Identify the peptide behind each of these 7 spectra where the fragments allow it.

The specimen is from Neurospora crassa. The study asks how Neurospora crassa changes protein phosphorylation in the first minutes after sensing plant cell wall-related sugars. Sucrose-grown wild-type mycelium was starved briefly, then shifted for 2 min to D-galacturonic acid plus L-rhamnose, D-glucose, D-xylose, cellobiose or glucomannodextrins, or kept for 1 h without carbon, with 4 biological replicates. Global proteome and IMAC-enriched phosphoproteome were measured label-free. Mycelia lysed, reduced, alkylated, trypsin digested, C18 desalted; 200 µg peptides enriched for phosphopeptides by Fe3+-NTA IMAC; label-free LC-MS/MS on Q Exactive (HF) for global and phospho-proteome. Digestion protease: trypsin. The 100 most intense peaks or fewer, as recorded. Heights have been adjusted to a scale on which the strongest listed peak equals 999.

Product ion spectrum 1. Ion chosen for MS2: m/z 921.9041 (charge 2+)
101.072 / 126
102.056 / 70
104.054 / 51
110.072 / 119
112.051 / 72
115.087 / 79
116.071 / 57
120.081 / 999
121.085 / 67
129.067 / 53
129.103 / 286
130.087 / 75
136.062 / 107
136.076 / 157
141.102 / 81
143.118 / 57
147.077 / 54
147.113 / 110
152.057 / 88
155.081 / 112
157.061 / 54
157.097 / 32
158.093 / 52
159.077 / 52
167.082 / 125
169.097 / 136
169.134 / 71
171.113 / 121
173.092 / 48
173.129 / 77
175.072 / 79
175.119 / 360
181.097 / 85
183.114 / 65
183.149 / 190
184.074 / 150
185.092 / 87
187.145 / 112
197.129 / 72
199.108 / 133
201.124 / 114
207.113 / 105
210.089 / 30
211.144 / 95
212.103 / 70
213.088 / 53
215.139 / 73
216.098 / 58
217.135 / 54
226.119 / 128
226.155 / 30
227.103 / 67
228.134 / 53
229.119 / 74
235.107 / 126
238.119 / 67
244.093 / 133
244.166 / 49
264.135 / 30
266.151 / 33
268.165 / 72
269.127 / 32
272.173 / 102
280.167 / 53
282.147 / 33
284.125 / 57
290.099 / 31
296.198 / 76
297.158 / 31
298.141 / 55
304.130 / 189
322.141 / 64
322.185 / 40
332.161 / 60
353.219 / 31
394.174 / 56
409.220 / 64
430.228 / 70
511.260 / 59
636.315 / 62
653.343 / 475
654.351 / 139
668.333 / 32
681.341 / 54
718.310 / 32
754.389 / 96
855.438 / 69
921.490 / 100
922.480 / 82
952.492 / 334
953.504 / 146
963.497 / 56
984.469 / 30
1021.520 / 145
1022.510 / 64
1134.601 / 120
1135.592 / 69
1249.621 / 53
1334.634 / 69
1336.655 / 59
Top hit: SSFSSDLS(ph)PTTPFSFR
Probability: 0.99
Modifications: phosphorylation on S8 | Precursor mass error: +3.4 ppm | Bonds covered: 9 of 15
Assignments: 120.081 (immonium F), 121.085 (immonium F 13C), 147.077 (a2), 157.061 (b2-H2O), 158.093 (y1-NH3), 175.072 (b2), 175.119 (y1), 290.099 (int(SSD)), 304.130 (b3-H2O), 322.141 (b3), 322.185 (y2), 332.161 (int(PFS)), 409.220 (y3), 511.260 (y9-H3PO4^2+), 636.315 (y5-NH3), 653.343 (y5), 654.351 (y5 13C), 754.389 (y6), 855.438 (y7), 952.492 (y8), 1021.520 (y9-H3PO4), 1134.601 (y10-H3PO4), 1249.621 (y11-H3PO4), 1336.655 (y12-H3PO4)

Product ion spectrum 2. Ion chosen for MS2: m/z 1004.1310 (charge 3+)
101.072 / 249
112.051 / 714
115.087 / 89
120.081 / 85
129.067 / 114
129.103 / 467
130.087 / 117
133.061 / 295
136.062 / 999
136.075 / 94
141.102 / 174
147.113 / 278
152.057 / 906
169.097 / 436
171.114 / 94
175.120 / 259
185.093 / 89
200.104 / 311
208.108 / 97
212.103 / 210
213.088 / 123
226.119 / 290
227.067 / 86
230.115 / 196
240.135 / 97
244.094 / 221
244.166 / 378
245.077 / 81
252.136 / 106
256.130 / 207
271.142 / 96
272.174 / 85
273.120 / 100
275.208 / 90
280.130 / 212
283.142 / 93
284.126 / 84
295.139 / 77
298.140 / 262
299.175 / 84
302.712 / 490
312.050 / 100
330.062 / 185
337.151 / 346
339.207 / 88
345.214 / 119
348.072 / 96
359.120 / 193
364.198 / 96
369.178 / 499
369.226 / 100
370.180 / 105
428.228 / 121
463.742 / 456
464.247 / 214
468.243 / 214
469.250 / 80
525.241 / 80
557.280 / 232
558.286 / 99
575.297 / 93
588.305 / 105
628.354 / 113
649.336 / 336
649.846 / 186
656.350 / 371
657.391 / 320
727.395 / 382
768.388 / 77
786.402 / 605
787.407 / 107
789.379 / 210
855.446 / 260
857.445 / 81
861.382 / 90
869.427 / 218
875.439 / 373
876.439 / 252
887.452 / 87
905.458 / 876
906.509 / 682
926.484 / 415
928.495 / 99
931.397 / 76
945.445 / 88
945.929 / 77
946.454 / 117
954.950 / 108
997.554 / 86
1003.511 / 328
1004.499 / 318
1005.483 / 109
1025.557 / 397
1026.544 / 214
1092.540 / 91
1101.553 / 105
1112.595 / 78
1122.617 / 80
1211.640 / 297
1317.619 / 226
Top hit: RNSAQVAQAVSNASAAQTNS(ph)STPTQDTPK
Probability: 0.35
Also possible: RNSAQVAQAVSNASAAQTNSS(ph)TPTQDTPK [0.20]; RNSAQVAQAVSNASAAQTNSST(ph)PTQDTPK [0.20]; RNSAQVAQAVSNAS(ph)AAQTNSSTPTQDTPK [0.10]; another sequence or form [0.15]
Assignments for the first candidate: 101.072 (immonium Q), 129.103 (y1-H2O), 130.087 (y1-NH3), 147.113 (y1), 212.103 (int(ASA-H2O)), 230.115 (int(ASA)), 244.166 (y2), 271.142 (int(AQA)), 273.120 (int(NSA)), 299.175 (int(AQV)), 345.214 (y3), 364.198 (b7^2+), 428.228 (b8^2+), 463.742 (b9^2+), 464.247 (b9^2+ 13C), 557.280 (b5), 558.286 (b5 13C), 588.305 (y5), 628.354 (a6), 649.336 (b13^2+), 656.350 (b6), 727.395 (b7), 768.388 (y7-H2O), 786.402 (y7), 787.407 (y7 13C), 855.446 (b8), 887.452 (y8), 926.484 (b9), 997.554 (a10), 1025.557 (b10), 1112.595 (b11)

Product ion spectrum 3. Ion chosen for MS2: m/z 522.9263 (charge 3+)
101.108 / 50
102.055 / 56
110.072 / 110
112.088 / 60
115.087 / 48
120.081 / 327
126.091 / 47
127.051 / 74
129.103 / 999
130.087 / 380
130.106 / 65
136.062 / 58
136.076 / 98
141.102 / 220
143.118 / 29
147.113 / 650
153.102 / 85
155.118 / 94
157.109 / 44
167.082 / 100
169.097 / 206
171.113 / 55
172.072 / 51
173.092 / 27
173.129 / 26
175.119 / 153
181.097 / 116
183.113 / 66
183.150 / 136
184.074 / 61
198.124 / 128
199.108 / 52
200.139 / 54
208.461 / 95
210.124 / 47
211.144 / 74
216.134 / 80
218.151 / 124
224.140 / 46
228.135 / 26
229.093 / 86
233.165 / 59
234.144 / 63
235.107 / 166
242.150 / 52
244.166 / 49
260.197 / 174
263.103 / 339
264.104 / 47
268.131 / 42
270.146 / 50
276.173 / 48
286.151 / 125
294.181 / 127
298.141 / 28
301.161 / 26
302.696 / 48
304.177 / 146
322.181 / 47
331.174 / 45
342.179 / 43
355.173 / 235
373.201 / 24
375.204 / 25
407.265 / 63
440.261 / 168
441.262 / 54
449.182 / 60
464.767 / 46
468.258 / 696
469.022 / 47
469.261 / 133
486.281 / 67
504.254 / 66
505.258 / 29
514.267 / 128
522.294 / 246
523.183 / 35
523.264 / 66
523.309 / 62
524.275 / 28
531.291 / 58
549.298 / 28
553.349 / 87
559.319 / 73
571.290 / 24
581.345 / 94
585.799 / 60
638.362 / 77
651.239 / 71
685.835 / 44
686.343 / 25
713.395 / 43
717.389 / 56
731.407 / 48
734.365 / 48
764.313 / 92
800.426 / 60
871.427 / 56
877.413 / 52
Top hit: RES(ph)LLGNGTNNIAK
Probability: 0.99
Modifications: phosphorylation on S3 | Precursor mass error: +0.5 ppm | Bonds covered: 5 of 13 | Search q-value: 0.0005
Assignments: 101.108 (immonium K), 102.055 (immonium E), 112.088 (immonium R-NH3), 129.103 (y1-H2O), 130.087 (y1-NH3), 130.106 (y1-H2O 13C), 147.113 (y1), 200.139 (y2-H2O), 218.151 (y2), 229.093 (int(GNG)), 286.151 (b2), 342.179 (int(NNI)), 355.173 (b3-H3PO4), 468.258 (b4-H3PO4), 469.261 (b4-H3PO4 13C), 549.298 (y11-NH3^2+), 559.319 (y5), 581.345 (b5-H3PO4), 638.362 (b6-H3PO4), 717.389 (y7), 871.427 (y9-NH3)

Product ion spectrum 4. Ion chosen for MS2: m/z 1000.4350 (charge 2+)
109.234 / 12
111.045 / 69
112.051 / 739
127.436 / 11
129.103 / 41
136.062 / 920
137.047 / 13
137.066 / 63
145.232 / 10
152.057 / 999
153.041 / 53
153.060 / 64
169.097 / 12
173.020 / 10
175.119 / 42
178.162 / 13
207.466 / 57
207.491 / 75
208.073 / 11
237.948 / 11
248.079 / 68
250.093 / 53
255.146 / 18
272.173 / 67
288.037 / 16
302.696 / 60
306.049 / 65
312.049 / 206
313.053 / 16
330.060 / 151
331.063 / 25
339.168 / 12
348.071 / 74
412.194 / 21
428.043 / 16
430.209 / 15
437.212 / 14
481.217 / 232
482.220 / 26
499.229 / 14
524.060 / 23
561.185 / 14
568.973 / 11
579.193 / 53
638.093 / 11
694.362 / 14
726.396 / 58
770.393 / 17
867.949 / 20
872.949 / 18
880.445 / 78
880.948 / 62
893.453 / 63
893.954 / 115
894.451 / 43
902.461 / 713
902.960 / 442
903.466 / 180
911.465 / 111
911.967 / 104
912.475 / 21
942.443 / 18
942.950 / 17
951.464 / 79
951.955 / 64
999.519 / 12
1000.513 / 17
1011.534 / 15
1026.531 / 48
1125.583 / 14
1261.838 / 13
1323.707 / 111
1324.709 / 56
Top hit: S(ph)REGS(ph)PTVAQTPQAGTPR
Probability: 0.85
Also possible: another sequence or form [0.15]
Modifications: phosphorylation on S1 and phosphorylation on S5 | Precursor mass error: -0.4 ppm | Bonds covered: 6 of 17 | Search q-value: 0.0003
Assignments: 175.119 (y1), 255.146 (y2-NH3), 272.173 (y2), 412.194 (b4-H3PO4), 579.193 (b5-H3PO4), 726.396 (y7), 867.949 (y17-H3PO4^2+), 951.464 (precursor-H3PO4^2+), 1026.531 (y10), 1125.583 (y11), 1323.707 (y13), 1324.709 (y13 13C)

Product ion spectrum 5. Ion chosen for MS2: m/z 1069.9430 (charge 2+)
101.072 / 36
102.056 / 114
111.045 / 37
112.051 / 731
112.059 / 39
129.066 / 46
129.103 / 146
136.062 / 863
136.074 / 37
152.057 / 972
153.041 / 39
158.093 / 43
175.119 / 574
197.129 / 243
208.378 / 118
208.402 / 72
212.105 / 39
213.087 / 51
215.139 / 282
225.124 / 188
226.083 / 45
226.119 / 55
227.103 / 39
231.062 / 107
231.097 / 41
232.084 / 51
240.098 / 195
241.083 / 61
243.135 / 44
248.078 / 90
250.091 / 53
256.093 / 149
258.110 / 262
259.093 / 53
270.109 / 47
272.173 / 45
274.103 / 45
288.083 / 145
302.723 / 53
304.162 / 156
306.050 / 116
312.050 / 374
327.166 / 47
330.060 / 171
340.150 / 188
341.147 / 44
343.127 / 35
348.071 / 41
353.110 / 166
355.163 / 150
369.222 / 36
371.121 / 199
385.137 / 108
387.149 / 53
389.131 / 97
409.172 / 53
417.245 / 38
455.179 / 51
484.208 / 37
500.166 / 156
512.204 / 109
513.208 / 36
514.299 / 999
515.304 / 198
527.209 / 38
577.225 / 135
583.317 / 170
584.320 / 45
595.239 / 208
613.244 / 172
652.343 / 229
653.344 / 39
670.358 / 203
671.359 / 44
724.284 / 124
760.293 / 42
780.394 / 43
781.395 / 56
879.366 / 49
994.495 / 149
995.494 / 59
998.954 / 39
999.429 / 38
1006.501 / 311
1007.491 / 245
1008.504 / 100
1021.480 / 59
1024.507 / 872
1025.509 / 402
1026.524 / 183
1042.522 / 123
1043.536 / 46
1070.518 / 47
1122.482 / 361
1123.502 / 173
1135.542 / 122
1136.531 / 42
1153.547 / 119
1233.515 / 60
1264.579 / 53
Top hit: ELDDGTEQEPEQSS(ph)PLER
Probability: 0.98
Modifications: phosphorylation on S14 | Precursor mass error: +1.2 ppm | Bonds covered: 7 of 17
Assignments: 101.072 (immonium Q), 102.056 (a1), 158.093 (y1-NH3), 175.119 (y1), 215.139 (a2), 225.124 (b2-H2O), 243.135 (b2), 256.093 (int(DGT-H2O)), 274.103 (int(DGT)), 288.083 (int(DDG)), 304.162 (y2), 340.150 (b3-H2O), 355.163 (int(QEP)), 387.149 (int(EQE)), 389.131 (int(DDGT)), 417.245 (y3), 455.179 (b4-H2O), 512.204 (b5-H2O), 513.208 (b5-H2O 13C), 514.299 (y4), 515.304 (y4 13C), 583.317 (y5-H3PO4), 584.320 (y5-H3PO4 13C), 613.244 (b6-H2O), 670.358 (y6-H3PO4), 671.359 (y6-H3PO4 13C), 760.293 (b7), 879.366 (y7-NH3), 1024.507 (y9-H3PO4), 1025.509 (y9-H3PO4 13C), 1122.482 (y9), 1153.547 (y10-H3PO4), 1233.515 (y10-H2O)

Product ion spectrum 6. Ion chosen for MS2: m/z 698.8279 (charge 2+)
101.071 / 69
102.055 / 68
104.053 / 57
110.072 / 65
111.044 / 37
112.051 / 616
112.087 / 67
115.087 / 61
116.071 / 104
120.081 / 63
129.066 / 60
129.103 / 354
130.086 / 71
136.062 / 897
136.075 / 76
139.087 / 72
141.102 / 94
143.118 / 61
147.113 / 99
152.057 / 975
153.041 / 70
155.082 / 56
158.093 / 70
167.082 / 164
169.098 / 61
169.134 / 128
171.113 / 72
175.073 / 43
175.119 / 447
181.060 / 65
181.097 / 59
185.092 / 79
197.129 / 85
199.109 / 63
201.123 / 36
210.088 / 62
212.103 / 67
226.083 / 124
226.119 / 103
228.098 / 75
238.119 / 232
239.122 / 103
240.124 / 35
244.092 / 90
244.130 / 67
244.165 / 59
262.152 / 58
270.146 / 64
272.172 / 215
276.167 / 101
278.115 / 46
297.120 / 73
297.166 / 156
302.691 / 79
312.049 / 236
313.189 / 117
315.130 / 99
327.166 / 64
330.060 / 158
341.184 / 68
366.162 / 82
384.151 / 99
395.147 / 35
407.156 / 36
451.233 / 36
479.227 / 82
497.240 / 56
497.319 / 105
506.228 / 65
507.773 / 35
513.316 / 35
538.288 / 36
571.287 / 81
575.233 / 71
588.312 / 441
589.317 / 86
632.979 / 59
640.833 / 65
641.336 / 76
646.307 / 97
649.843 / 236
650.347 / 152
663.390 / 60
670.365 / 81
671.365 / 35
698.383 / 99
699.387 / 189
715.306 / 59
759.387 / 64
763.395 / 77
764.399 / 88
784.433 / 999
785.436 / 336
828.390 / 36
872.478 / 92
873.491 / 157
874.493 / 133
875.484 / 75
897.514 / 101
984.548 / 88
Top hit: SSS(ph)ASLPVPTQSR
Probability: 0.70
Also possible: SSSAS(ph)LPVPTQSR [0.15]; S(ph)SSASLPVPTQSR [0.10]
Assignments for the first candidate: 101.071 (immonium Q), 112.087 (immonium R-NH3), 158.093 (y1-NH3), 175.073 (b2), 175.119 (y1), 244.092 (b3-H3PO4), 262.152 (y2), 315.130 (b4-H3PO4), 327.166 (int(PTQ)), 571.287 (y5-NH3), 588.312 (y5), 589.317 (y5 13C), 646.307 (y12-H2O^2+), 649.843 (precursor-H3PO4^2+), 650.347 (precursor-H3PO4^2+ 13C), 784.433 (y7), 785.436 (y7 13C), 897.514 (y8), 984.548 (y9)

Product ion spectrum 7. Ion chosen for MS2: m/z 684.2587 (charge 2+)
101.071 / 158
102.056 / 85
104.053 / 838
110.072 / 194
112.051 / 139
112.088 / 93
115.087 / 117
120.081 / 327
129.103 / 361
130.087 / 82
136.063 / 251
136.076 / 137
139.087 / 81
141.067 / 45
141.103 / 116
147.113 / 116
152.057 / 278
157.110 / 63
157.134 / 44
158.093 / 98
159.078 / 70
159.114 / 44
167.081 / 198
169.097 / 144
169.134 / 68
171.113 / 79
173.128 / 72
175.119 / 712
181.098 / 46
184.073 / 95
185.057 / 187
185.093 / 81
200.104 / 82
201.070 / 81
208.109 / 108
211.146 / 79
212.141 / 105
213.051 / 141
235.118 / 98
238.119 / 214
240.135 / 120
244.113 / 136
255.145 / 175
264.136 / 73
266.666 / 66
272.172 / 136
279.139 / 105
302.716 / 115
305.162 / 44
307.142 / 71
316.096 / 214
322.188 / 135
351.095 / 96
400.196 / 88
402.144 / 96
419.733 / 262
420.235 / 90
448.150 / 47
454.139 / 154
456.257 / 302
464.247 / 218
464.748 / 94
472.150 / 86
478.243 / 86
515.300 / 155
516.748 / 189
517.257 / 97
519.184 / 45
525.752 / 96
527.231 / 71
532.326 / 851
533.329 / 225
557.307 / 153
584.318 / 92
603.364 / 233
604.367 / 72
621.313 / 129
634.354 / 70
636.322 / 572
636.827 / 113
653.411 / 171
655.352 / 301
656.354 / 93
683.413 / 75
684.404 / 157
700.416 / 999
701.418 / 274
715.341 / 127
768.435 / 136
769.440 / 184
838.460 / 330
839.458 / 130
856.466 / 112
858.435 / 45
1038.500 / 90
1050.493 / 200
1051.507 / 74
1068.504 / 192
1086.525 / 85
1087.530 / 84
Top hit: MS(ph)DSS(ph)PAPLFR
Probability: 0.95
Modifications: phosphorylation on S2 and phosphorylation on S5 | Precursor mass error: -0.1 ppm | Bonds covered: 5 of 10
Assignments: 104.053 (immonium M), 112.088 (immonium R-NH3), 120.081 (immonium F), 157.110 (y1-H2O), 158.093 (y1-NH3), 175.119 (y1), 201.070 (b2-H3PO4), 305.162 (y2-NH3), 316.096 (b3-H3PO4), 322.188 (y2), 515.300 (y4-NH3), 532.326 (y4), 533.329 (y4 13C), 603.364 (y5), 604.367 (y5 13C), 700.416 (y6), 701.418 (y6 13C), 769.440 (y7-H3PO4), 856.466 (y8-H3PO4)